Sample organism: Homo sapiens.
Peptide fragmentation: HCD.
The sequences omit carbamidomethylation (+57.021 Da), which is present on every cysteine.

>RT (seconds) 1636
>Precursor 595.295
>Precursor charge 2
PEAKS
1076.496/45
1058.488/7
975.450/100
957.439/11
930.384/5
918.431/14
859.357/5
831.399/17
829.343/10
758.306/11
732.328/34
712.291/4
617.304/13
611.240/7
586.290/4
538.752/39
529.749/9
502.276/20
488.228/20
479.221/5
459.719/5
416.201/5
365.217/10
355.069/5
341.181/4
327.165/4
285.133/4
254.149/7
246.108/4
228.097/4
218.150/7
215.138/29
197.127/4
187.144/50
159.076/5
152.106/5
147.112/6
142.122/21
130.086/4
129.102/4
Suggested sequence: ITGSVDDHFAK, 99%
Explained intensity: 86% | Bond coverage: 10 of 10 | Neutral mass: 1188.575 Da | Order not shown by the fragments: none
Ion assignments: {"y1-H2O": 129.102, "y1-NH3": 130.086, "y1": 147.112, "internal-TG": 159.076, "a2": 187.144, "b2-H2O": 197.127, "b2": 215.138, "y2": 218.150, "internal-TGS-H2O": 228.097, "internal-TGS": 246.108, "b3-H2O": 254.149, "internal-HF": 285.133, "b4-H2O": 341.181, "y3": 365.217, "y7^2": 416.201, "y8^2": 459.719, "y9-H2O^2": 479.221, "y9^2": 488.228, "y4": 502.276, "y10-H2O^2": 529.749, "y10^2": 538.752, "p-H2O^2": 586.290, "y5": 617.304, "y6": 732.328, "y7": 831.399, "y8": 918.431, "y9-H2O": 957.439, "y9": 975.450, "y10-H2O": 1058.488, "y10": 1076.496}